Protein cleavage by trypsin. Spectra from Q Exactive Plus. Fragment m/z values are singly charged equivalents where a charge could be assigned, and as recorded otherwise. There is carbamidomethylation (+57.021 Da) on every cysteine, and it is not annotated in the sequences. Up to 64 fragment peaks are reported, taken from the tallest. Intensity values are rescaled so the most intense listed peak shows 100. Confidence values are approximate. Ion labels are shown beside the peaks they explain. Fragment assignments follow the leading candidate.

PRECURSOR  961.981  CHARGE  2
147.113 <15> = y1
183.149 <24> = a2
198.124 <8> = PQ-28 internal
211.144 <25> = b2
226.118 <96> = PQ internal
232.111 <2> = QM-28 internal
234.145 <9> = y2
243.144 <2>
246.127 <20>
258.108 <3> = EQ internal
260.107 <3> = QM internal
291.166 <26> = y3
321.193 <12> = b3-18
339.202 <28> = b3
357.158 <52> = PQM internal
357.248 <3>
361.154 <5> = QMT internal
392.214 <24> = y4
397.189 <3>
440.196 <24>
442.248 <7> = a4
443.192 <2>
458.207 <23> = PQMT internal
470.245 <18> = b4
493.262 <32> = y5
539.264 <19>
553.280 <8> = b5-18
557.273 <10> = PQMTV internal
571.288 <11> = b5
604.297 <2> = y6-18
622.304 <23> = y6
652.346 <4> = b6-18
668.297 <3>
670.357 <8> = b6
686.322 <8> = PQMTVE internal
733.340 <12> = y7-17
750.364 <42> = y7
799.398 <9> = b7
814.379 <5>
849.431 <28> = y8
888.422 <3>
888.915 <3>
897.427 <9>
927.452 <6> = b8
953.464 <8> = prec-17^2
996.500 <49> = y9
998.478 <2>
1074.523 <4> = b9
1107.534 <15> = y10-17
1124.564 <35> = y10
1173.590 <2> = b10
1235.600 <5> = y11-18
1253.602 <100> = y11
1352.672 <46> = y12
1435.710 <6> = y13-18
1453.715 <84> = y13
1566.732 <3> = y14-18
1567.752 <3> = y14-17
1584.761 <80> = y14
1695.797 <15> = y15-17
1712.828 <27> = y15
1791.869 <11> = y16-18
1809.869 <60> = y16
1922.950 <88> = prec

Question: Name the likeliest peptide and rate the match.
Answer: IPQMTVEQFVQETTGSK
Assignment confidence: very strong

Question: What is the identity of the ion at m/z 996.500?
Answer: The identity of the m/z 996.500 peak is y9: the last 9 residues (FVQETTGSK), charge 1+.

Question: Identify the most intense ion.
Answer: Peak at m/z 1253.602, assigned y11: the last 11 residues (EQFVQETTGSK), charge 1+.